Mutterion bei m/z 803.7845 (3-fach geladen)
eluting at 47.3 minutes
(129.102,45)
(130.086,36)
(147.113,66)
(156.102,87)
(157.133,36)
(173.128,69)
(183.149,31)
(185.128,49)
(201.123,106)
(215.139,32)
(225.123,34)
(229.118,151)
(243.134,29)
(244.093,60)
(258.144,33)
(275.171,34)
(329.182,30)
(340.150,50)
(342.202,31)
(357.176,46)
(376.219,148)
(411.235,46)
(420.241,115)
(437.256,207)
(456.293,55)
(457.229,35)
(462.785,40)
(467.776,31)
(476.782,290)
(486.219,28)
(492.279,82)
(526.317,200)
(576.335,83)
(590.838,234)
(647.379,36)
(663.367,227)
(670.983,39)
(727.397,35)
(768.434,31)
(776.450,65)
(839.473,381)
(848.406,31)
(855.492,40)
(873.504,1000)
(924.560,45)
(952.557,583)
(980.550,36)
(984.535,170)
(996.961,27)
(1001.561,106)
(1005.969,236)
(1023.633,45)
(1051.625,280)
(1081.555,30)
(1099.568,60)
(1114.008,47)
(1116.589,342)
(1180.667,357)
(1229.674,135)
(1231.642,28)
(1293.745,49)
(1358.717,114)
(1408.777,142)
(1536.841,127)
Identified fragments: 147.11 (y1) | 275.17 (y2) | 376.22 (y3) | 576.34 (y4) | 663.37 (y5) | 776.45 (y6) | 873.50 (y7) | 437.26 (y7++) | 1001.56 (y8) | 1116.59 (y9) | 1229.67 (y10) | 1358.72 (y11) | 201.12 (b2) | 456.29 (b4) | 768.43 (b8) | 839.47 (b9) | 420.24 (b9++) | 952.56 (b10) | 476.78 (b10++) | 1051.63 (b11) | 526.32 (b11++) | 1180.67 (b12) | 590.84 (b12++) | 1293.75 (b13) | 647.38 (b13++) | 1408.78 (b14) | 1536.84 (b15) | 129.10 (y1-H2O) | 130.09 (y1-NH3) | 258.14 (y2-NH3) | 855.49 (y7-H2O) | 984.54 (y8-NH3) | 492.28 (y8-H2O++) | 1099.57 (y9-NH3) | 411.24 (b9-H2O++) | 467.78 (b10-H2O++) | 173.13 (a2) | 924.56 (a10) | 1023.63 (a11) | 157.13 (internal-AL-CO) | 185.13 (internal-AL) | 215.14 (internal-EL-CO) | 225.12 (internal-EL-H2O) | 229.12 (internal-VE) | 243.13 (internal-EL) | 244.09 (internal-DQ) | 329.18 (internal-GSAL) | 342.20 (internal-LVE) | 357.18 (internal-LDQ) | 457.23 (internal-VELD) | 486.22 (internal-ELDQ) | 727.40 (internal-PLSK[Lactyl]TQ)
Candidate: TVVRPAGSALVELDQPLSK[Lactyl]TQK (prob. 0.90)
Molecular formula: C105H181N29O35
Monoisotopic mass: 2408.3275 Da
Mass error: +1.7 ppm
Share of listed intensity explained: 91%
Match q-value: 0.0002
Protein match: Circadian locomoter output cycles protein kaput-like (LOC113214214, A0A9C6XWF6)
Observed mass: 2408.332 Da
Order not fixed by the main ion series: T1-V2, V3-R4, P5-S8

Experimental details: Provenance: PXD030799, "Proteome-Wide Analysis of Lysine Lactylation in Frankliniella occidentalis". Sample origin: Frankliniella sp. BIOUG14947-G11. Survey of lysine lactylation across the proteome of the western flower thrips, a vector of plant viruses. Whole thrips proteins were digested and lactylated peptides were enriched with an anti-lactyllysine antibody; there are no experimental groups. The proteins were cleaved with trypsin. Measured on Q Exactive HF (HCD).